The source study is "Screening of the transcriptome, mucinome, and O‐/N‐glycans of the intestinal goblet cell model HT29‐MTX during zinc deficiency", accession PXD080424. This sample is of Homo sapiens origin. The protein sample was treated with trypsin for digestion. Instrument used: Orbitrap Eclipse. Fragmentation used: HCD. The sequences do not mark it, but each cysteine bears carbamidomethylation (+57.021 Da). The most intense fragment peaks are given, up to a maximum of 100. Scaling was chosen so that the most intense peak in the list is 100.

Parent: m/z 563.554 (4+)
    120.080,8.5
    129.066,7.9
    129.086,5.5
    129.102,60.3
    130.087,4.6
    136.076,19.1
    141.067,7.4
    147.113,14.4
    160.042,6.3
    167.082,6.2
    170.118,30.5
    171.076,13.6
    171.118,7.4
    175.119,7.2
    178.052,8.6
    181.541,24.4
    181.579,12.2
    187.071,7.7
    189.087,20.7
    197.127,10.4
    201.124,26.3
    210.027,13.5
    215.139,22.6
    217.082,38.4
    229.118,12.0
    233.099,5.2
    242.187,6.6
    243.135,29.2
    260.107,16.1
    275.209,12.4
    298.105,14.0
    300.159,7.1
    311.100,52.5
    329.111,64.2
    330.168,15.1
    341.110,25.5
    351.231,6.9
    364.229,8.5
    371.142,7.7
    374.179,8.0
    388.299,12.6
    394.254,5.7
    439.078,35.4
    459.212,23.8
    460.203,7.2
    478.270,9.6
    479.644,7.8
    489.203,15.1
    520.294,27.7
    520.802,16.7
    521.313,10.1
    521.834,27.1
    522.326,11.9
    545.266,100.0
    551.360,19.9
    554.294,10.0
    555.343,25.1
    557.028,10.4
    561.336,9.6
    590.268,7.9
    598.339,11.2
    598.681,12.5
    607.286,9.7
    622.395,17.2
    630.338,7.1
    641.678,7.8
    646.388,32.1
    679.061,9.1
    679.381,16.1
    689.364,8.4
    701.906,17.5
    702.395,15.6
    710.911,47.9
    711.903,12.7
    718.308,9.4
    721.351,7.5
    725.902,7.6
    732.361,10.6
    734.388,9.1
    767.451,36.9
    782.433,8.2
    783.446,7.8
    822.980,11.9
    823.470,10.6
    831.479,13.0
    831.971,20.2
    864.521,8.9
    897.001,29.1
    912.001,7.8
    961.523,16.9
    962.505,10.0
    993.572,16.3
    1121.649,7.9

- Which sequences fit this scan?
  TDLEMQIEGLKEELAYLKK (99%)

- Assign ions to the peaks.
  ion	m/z
y1+	147.113
y2+	275.209
y3+	388.299
y4+	551.360
y5+	622.395
y7+	864.521
y8+	993.572
y9+	1121.649
y9++	561.336
y11++	646.388
y12++	710.911
y13++	767.451
y14++	831.479
y15++	897.001
y15+++	598.339
y16++	961.523
b2+	217.082
b3+	330.168
b4+	459.212
b6+	718.308
y1-H2O+	129.102
y1-NH3+	130.087
y12-H2O++	701.906
y12-NH3++	702.395
y14-NH3++	822.980
a2+	189.087
internal IEG	300.159
internal DLEM	489.203
Imm-Y	136.076

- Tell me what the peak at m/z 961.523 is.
  Peak m/z 961.523 -> y16++: the last 16 residues (EMQIEGLKEELAYLKK), charge 2+.

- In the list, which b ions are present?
  b2, b3, b4 and b6.

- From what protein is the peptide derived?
  Keratin, type I cytoskeletal 19 (KRT19, P08727), residues 198 to 216.

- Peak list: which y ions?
  y1, y2, y3, y4, y5, y7, y8, y9, y11, y12, y13, y14, y15 and y16.